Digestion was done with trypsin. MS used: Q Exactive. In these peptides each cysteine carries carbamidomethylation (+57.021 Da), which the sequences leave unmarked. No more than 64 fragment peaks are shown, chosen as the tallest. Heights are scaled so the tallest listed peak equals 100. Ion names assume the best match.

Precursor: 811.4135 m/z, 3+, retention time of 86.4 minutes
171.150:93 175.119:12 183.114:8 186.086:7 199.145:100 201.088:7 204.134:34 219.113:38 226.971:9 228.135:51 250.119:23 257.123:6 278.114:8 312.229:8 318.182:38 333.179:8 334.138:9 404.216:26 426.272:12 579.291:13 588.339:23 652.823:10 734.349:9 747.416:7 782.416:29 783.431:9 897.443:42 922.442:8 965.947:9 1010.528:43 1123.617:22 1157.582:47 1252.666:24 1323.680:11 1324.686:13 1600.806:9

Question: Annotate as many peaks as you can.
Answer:
199.145,b2
171.150,a2
228.135,internal LN
1010.528,y10
897.443,y9
204.134,y2
782.416,y8
404.216,y4
1252.666,y12
250.119,internal NY-CO
588.339,y6
1123.617,y11
1324.686,y13 M+1
426.272,b4
1323.680,y13
1600.806,y16
278.114,internal NY
312.229,b3
922.442,y18++
333.179,y3
186.086,internal QG
201.088,internal AE

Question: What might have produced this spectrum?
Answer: VVLNYDQGGYAEILDGHALAEGK (90%)

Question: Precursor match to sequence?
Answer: The calculated value is m/z 811.4079, and the resulting error is +6.9 ppm.

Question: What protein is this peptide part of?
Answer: Zinc chaperone AztD (aztD, A1B2F4), residues 132 to 154.

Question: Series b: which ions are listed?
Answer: b2, b3 and b4.

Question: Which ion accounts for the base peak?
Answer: m/z 199.145 is assigned as b2, that is, the first 2 residues (VV), charge 1+.